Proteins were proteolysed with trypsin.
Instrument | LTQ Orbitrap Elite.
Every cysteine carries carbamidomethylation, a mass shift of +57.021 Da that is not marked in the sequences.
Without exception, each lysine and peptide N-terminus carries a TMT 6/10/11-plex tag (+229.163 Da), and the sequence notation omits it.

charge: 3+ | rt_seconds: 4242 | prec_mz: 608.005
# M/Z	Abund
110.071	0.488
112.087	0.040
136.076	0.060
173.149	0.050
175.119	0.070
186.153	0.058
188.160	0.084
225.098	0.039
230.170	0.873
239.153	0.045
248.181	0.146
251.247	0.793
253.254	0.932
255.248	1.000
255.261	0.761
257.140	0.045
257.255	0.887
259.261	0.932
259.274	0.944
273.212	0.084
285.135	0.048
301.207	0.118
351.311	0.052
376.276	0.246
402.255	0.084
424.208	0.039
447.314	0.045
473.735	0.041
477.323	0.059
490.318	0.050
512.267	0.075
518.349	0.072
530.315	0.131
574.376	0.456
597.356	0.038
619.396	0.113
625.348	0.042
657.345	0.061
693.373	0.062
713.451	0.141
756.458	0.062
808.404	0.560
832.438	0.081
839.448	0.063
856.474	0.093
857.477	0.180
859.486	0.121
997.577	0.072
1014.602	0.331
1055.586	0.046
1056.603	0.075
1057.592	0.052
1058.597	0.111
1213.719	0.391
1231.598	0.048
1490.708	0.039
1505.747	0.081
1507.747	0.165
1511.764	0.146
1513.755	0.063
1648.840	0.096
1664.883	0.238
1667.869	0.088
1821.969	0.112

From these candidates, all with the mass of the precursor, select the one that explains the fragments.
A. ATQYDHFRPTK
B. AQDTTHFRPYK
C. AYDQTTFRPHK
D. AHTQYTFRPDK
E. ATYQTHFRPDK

Answer A: ATQYDHFRPTK.

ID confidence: 99%
Peaks accounted for: y1 376.276, y2 477.323, y3 574.376, y6 1014.602, b1 301.207, b2 402.255, b3 530.315, b4 693.373, b5 808.404, y4-NH3 713.451, y6-NH3 997.577, b8-NH3 1231.598, a1 273.212, imm H 110.071, imm R-NH3 112.087, imm Y 136.076, cleaved tag 230.170